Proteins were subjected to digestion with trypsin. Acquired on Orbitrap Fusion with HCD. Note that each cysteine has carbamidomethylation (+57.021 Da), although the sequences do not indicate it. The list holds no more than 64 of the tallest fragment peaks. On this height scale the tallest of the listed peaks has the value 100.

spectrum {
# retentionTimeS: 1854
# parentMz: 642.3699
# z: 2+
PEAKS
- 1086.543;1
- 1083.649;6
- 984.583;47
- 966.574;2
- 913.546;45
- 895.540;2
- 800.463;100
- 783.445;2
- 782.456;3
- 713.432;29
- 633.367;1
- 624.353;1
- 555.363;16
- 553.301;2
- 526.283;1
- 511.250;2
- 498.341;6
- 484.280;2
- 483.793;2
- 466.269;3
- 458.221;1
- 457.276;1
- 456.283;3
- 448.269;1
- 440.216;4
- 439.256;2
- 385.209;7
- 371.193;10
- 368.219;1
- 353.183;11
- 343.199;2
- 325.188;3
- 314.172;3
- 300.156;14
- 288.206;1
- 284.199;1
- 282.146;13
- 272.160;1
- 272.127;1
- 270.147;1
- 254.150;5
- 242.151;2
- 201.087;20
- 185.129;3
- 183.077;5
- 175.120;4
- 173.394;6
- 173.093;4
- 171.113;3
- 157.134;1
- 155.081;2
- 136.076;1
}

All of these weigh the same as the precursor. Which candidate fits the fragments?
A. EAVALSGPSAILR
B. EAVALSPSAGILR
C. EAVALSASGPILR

Answer: C
Matched b and y fragment ions: 12 for A, 12 for B and 14 for C.

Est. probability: 99%
Fragment ions: [(800.46, "y(8)+"), (984.58, "y(10)+"), (913.55, "y(9)+"), (713.43, "y(7)+"), (201.09, "b(2)+"), (555.36, "y(5)+"), (300.16, "b(3)+"), (282.15, "b(3)-H2O+"), (353.18, "b(4)-H2O+"), (371.19, "b(4)+"), (1083.65, "y(11)+"), (498.34, "y(4)+"), (183.08, "b(2)-H2O+"), (173.09, "a(2)+"), (175.12, "y(1)+"), (782.46, "y(8)-H2O+"), (171.11, "internal AV"), (466.27, "b(5)-H2O+"), (185.13, "internal AL"), (456.28, "a(5)+"), (484.28, "b(5)+"), (966.57, "y(10)-H2O+"), (343.20, "a(4)+"), (242.15, "internal AVA"), (783.45, "y(8)-NH3+"), (553.30, "b(6)-H2O+"), (155.08, "internal GP"), (895.54, "y(9)-H2O+"), (483.79, "y(10)-H2O++"), (272.16, "a(3)+"), (457.28, "y(9)++"), (157.13, "internal AL-CO"), (288.21, "y(2)+"), (284.20, "internal VAL"), (448.27, "y(9)-H2O++"), (633.37, "p-H2O++")]